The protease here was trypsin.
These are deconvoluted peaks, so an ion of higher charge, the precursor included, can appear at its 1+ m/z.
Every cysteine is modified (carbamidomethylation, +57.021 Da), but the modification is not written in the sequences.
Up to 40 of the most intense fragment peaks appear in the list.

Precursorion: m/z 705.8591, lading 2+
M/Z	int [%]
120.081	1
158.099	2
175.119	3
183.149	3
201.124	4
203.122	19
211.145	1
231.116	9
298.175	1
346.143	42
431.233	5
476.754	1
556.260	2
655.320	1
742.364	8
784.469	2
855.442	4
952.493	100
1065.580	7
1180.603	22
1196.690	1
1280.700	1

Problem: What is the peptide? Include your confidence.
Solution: {"MVDIPLSVSMYR": 0.99}

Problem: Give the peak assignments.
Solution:
y_8 952.49
b_3 346.14
y_10 1180.60
a_2 203.12
b_2 231.12
y_6 742.36
y_9 1065.58
int(LS) 201.12
y_7 855.44
y_1 175.12
int(IP-CO) 183.15
y_4 556.26
y_5 655.32
int(PLS) 298.18
int(IP) 211.15
y_8 2+ 476.75

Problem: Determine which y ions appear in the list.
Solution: y1, y4, y5, y6, y7, y8, y9 and y10.

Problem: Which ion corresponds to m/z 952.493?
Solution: The peak at m/z 952.493 is assigned to y_8, which represents the last 8 residues (PLSVSMYR), charge 1+.

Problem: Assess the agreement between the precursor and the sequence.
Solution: The m/z should be 705.8596 in theory, so the error is -0.7 ppm.

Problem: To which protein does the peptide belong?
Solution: E3 ubiquitin-protein ligase (LOC118262701, A0A9R0DUG3, Spodoptera frugiperda), residues 2045 to 2056; the same sequence is also encoded elsewhere (other genes: 4).